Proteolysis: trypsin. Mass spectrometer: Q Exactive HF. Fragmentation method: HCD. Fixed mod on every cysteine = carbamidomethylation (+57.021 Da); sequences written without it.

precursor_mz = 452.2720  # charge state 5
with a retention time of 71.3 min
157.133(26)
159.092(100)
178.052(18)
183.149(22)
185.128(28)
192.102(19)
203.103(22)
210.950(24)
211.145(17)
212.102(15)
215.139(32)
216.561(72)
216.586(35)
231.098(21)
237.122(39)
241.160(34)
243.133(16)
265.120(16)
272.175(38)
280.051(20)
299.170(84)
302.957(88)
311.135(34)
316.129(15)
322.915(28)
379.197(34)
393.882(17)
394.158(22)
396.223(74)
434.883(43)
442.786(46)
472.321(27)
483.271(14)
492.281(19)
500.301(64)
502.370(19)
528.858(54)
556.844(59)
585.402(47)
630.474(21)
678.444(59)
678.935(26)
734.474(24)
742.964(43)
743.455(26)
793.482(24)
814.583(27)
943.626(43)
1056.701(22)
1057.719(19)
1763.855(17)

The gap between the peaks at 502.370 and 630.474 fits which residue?
The residue mass of lysine (K) is 128.095, which matches the gap of 128.104.

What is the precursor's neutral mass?
In daltons, 2256.324, from (m/z − 1.00728) × 5.

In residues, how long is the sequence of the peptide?
It has 19 residues.

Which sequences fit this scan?
LANPLYTEWILEAIKKVKK (99%)

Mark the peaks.
502.370 y4+, 630.474 y5+, 814.583 y7+, 943.626 y8+, 472.321 y8++, 1056.701 y9+, 528.858 y9++, 585.402 y10++, 678.444 y11++, 742.964 y12++, 793.482 y13++, 185.128 b2+, 299.170 b3+, 396.223 b4+, 379.197 b4-NH3+, 492.281 b5-NH3+, 157.133 a2+, 183.149 internal PL-CO, 203.103 internal TE-CO, 211.145 internal PL, 212.102 internal NP, 215.139 internal LE-CO, 231.098 internal TE, 243.133 internal LE, 316.129 internal EW, 394.158 internal YTE, 159.092 immonium W

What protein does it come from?
Histone acetyltransferase KAT6A (KAT6A, Q92794), residues 4 to 22.

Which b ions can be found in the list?
b2, b3 and b4.

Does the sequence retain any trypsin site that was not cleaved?
The chain stayed uncut after K15, K16 and K18, which makes 3.